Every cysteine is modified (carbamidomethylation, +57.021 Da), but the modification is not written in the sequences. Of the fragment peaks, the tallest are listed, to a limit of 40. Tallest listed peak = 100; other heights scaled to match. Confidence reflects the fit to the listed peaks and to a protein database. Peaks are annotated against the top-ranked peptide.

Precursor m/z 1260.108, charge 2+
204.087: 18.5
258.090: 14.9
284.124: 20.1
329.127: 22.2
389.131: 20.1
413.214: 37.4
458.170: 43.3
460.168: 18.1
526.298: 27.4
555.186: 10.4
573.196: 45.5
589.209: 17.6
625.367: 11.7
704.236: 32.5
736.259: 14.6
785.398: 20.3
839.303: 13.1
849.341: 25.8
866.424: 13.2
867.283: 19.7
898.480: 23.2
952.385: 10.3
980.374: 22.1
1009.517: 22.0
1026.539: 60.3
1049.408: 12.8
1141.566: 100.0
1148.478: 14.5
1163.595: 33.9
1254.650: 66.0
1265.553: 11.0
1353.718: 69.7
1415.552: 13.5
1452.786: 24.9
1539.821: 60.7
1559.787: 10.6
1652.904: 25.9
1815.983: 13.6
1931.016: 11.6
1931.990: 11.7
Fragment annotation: 413.21 y3+ | 526.30 y4+ | 625.37 y5+ | 785.40 y6+ | 898.48 y7+ | 1026.54 y8+ | 1141.57 y9+ | 1254.65 y10+ | 1353.72 y11+ | 1452.79 y12+ | 1539.82 y13+ | 1652.90 y14+ | 389.13 b3+ | 460.17 b4+ | 589.21 b5+ | 704.24 b6+ | 1265.55 b11+ | 1009.52 y8-NH3+ | 1049.41 b9-H2O+ | 1148.48 b10-H2O+ | 258.09 int. PC | 329.13 int. PCA | 458.17 int. PCAE | 573.20 int. PCAED | 736.26 int. PCAEDY
Top hit: MPCAEDYLSVVLN[Deamidated]QLCVLHEK
Match confidence: 0.99
Modified residues: deamidation on N13
Elemental formula: C109H175N27O35S3
Calculated mass: 2518.1906 Da
Matched intensity: 77%
Bonds covered: 16 of 20
From protein: Albumin (ALB, P02768)
Position in protein: 470-490
Species: Homo sapiens

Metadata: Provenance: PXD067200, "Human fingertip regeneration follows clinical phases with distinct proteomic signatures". Sample from Homo sapiens. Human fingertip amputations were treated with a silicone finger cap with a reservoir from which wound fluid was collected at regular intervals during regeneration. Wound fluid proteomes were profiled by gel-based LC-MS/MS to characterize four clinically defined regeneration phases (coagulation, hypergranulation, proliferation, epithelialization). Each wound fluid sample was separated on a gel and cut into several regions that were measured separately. Experimental condition: material: wound fluid; clinical group: fingertip amputation wound; treatment: silicone finger cap. Digestion was done with trypsin. Acquisition instrument: Q Exactive HF.